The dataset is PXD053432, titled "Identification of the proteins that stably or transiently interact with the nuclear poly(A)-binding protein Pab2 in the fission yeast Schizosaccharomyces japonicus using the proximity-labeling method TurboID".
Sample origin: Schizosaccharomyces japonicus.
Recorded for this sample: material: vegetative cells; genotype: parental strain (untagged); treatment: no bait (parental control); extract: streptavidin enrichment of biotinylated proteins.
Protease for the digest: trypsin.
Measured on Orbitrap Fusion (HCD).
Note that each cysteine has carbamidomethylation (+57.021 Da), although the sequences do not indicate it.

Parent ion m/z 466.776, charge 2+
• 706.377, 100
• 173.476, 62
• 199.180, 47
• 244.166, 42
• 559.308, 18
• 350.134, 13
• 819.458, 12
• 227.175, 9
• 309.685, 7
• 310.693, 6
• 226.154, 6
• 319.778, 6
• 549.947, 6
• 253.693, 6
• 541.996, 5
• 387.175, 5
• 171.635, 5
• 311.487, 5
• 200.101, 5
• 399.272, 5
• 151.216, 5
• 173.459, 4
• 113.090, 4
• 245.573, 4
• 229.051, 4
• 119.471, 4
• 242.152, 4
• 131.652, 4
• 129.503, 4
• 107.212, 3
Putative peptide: LIFSDLPK
Probability: 98%
Mods: none
Elemental formula: C45H73N9O12
Calculated mass: 931.5379 Da
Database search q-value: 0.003
Protein: Acetyl-coenzyme A synthetase (acs1, B6K121)
Residues: 608-615
Taxon: Schizosaccharomyces japonicus
Order not shown by the fragments: S4-L6, P7-K8
Assigned peaks:
y6	706.377
a2	199.180
y2	244.166
y5	559.308
internal FSD	350.134
y7	819.458
b2	227.175
y2-H2O	226.154